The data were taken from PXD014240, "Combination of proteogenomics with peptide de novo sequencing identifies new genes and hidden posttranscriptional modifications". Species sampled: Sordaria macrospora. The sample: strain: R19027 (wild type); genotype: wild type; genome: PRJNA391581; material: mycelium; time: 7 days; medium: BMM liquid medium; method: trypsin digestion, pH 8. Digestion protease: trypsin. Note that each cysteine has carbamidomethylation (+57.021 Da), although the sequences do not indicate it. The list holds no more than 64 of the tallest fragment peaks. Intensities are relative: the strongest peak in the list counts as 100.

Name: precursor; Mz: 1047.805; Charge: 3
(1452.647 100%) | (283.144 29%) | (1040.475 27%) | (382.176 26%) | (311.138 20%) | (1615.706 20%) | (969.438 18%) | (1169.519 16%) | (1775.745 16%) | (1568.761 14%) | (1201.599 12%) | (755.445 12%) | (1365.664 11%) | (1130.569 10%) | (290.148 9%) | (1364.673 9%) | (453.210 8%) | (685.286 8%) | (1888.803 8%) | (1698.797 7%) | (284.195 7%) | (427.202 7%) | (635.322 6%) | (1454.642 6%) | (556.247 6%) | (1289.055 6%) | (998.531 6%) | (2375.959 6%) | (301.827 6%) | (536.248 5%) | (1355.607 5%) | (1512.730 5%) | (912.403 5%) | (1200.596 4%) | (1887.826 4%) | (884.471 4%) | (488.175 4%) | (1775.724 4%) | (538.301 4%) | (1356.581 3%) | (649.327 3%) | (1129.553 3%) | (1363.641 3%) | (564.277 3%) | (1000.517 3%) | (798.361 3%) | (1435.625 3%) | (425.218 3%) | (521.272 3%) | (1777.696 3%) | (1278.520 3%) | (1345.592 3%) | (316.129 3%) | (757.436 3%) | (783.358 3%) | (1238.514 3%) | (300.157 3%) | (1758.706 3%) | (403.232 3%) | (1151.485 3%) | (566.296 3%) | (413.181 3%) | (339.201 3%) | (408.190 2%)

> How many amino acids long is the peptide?
The peptide has 26 residues.

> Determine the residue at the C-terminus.
R, arginine.

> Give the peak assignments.
- 283.144: a2
- 290.148: y2
- 311.138: b2
- 316.129: internal-EW
- 382.176: b3
- 403.232: internal-FAAL
- 413.181: internal-PWE
- 425.218: a4
- 427.202: y3
- 453.210: b4
- 488.175: internal-GDEW
- 538.301: a5
- 556.247: y4
- 566.296: b5
- 649.327: b6-H2O
- 685.286: y5
- 798.361: y6
- 912.403: y7
- 969.438: y8
- 1040.475: y9
- 1151.485: y10-H2O
- 1169.519: y10
- 1355.607: y11
- 1435.625: y12-NH3
- 1452.647: y12
- 1615.706: y13
- 1758.706: y14-NH3
- 1775.745: y14
- 1888.803: y15
- 2375.959: y19

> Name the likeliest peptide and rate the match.
  YFAALTVGDEWICYPWEAGNIEEHDR | 0.99

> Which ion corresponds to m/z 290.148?
That peak, m/z 290.148, is y2: the last 2 residues (DR), charge 1+.

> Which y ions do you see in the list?
y2, y3, y4, y5, y6, y7, y8, y9, y10, y11, y12, y13, y14, y15 and y19.